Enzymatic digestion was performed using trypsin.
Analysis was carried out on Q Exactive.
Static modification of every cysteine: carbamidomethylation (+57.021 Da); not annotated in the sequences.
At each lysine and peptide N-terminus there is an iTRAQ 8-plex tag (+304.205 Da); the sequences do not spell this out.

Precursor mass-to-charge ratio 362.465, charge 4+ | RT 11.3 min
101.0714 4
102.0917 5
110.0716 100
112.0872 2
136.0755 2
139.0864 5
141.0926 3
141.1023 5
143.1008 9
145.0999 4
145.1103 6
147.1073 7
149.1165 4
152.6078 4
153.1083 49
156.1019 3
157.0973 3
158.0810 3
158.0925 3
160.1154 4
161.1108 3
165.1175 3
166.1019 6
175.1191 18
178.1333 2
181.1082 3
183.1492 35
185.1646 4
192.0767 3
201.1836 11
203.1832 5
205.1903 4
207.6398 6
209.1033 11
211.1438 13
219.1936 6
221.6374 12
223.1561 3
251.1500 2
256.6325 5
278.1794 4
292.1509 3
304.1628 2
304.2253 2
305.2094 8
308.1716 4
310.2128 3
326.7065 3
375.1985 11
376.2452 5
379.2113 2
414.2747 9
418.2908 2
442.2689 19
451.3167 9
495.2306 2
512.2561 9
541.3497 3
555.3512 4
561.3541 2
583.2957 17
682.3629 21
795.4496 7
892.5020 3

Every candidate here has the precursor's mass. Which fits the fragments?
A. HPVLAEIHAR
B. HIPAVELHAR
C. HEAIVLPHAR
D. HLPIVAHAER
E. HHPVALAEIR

D, that is, HLPIVAHAER. Matches (b and y ions) = 5 for A, 9 for B, 3 for C, 15 for D and 3 for E.

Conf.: 99%
Annotation: 110.07 = imm. H | 183.15 = int LP-CO | 682.36 = y6 | 442.27 = b1 | 175.12 = y1 | 583.30 = y5 | 211.14 = int LP | 221.64 = b1++ | 375.20 = y3 | 209.10 = int AH | 414.27 = a1 | 512.26 = y4 | 795.45 = y7 | 256.63 = y4++ | 308.17 = int VAH | 555.35 = b2 | 278.18 = b2++ | 310.21 = int PIV | 181.11 = int AH-CO | 158.09 = y1-NH3 | 292.15 = y5++ | 326.71 = b3++ | 892.50 = y8 | 495.23 = y4-NH3 | 112.09 = imm. R-NH3 | 304.16 = y2 | 379.21 = int VAHA